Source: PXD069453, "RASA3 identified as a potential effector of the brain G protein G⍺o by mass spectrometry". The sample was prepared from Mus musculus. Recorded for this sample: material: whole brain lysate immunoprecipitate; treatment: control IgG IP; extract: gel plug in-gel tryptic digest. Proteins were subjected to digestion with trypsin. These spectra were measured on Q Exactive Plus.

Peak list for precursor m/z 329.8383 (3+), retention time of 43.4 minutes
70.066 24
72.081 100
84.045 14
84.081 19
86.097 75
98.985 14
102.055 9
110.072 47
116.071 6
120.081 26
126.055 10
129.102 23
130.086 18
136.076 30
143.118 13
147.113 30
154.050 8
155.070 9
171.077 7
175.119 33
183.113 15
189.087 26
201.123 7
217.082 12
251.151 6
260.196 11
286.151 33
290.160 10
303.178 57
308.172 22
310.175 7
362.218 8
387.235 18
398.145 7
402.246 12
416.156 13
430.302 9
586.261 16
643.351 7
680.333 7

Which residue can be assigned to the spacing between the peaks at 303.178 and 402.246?
gap=99.068; residue=valine (V); residue mass=99.068

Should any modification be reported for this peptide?
None.

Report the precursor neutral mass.
The m/z less the proton mass (1.00728), all multiplied by 3, is 986.493 Da.

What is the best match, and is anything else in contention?
1. GLHYDVQR - near certain, 99%

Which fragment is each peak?
immonium V 72.08, immonium Q-NH3 84.05, immonium L/I 86.10, immonium H 110.07, immonium Y 136.08, a2 143.12, y1 175.12, LH internal 251.15, y2-NH3 286.15, b3-H2O 290.16, y2 303.18, b3 308.17, y3 402.25, HYD internal 416.16, b5 586.26, y5 680.33

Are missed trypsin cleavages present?
No.

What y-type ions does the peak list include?
y1, y2, y3 and y5.